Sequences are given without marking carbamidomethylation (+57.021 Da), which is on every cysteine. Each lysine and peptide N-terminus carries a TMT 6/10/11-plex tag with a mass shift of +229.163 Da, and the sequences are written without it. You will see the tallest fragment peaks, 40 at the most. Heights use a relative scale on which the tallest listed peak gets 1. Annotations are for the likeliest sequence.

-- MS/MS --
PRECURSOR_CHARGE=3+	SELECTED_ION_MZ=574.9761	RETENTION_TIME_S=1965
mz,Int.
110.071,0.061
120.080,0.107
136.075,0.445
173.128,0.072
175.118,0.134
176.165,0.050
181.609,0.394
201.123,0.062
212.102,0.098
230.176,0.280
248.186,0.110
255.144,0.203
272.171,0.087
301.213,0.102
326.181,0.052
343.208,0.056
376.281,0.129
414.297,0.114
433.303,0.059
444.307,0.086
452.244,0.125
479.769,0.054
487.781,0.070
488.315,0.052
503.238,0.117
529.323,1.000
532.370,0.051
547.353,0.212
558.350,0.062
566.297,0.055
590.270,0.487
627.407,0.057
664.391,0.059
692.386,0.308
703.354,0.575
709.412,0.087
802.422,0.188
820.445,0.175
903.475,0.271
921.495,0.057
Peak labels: 136.08: imm Y | 173.13: internal TV-CO | 175.12: y1 | 201.12: internal TV | 255.14: y2-NH3 | 272.17: y2 | 301.21: b1 | 326.18: y3-NH3 | 343.21: y3 | 414.30: b2 | 452.24: y8^2 | 503.24: y4 | 529.32: b3 | 590.27: y5 | 664.39: a4 | 692.39: b4 | 703.35: y6 | 802.42: y7 | 820.45: b5 | 903.48: y8 | 921.50: b6
Top hit: AIDYQTVISCAPR
P(correct): 0.99
Molecular formula: C72[13C]4H124N19[15N]O23S | Precursor mass error: +5.3 ppm | Intensity explained: 69% | Source protein: Galactokinase (galK, P0A6T4) | Location: 47-59 | Observed mass: 1721.906 Da | Termini: one end was not made by the enzyme | Order taken from the database: none

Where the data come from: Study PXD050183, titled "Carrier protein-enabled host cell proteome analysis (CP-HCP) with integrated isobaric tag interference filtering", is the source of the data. Species of origin: Escherichia coli. Sample conditions: strain: DH5-alpha; material: cell lysate digest; medium: LB broth. The sample was digested using trypsin. Instrument: Orbitrap Fusion, HCD.